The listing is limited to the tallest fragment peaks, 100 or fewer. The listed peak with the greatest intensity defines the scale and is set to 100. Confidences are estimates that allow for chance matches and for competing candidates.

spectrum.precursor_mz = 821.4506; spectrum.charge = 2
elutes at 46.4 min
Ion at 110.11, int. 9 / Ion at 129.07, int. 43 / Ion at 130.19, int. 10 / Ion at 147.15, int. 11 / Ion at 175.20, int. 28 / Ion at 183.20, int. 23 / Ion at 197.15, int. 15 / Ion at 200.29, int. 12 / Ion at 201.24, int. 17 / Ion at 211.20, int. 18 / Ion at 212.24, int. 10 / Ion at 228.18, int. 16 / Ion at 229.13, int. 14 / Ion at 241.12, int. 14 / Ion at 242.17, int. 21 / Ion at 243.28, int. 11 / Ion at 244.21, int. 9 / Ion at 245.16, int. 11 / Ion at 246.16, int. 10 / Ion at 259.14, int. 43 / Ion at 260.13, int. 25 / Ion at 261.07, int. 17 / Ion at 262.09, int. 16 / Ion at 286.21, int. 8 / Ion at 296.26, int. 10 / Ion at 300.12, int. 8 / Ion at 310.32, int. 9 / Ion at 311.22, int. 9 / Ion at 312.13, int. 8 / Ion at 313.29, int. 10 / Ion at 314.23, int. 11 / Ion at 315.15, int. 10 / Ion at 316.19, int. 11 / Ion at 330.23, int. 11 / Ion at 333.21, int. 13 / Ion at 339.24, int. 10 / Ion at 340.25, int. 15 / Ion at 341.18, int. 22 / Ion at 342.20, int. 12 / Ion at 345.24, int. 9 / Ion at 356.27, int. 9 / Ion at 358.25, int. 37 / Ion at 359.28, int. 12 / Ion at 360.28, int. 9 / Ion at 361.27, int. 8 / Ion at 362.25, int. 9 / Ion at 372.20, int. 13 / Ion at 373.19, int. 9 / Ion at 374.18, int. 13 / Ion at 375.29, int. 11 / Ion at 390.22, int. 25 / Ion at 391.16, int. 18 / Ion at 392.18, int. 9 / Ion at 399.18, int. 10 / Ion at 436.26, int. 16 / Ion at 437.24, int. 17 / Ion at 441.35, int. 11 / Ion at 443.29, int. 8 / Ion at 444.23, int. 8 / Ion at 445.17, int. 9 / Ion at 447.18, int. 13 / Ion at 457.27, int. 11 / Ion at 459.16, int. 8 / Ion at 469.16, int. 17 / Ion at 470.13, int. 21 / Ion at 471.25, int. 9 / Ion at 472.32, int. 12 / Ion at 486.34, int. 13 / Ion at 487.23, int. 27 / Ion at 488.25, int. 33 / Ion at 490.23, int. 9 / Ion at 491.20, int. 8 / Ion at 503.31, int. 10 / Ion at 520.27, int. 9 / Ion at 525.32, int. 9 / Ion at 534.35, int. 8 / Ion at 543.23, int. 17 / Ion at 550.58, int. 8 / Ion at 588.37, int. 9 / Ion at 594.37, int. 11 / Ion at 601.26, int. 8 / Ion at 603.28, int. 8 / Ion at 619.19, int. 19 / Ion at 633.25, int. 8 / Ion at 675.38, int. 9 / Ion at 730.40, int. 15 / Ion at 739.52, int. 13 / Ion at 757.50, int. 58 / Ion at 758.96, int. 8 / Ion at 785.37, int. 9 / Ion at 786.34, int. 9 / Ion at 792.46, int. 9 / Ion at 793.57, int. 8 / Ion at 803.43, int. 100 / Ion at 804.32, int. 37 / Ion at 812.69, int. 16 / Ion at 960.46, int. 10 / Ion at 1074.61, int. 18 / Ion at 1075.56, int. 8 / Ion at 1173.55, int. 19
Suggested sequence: KVLQVNTENLQAER
How sure: 0.99
Calculated monoisotopic mass: 1640.8846 Da | Error: +1.3 ppm | Explained intensity: 20% | Bond coverage: 9 of 13 | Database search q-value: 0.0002 | Precursor neutral mass: 1640.887 Da
Explained peaks:
757.50 → y13^2
175.20 → y1
341.18 → b3
1173.55 → y10
1074.61 → y9
211.20 → b2-NH3
469.16 → b4
812.69 → p-H2O^2
228.18 → b2
730.40 → y6
200.29 → a2
441.35 → a4
313.29 → a3
503.31 → y4
960.46 → y8
286.21 → y2-H2O
1075.56 → y9 isotope

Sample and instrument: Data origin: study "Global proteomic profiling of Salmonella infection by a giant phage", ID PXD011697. The specimen is from Salmonella phage SPN3US. Sample details: material: cells; medium: M9CA medium with glucose. Proteins were subjected to digestion with trypsin. The instrument used was Orbitrap Fusion Lumos. Fragment m/z values are accurate only to about 0.5.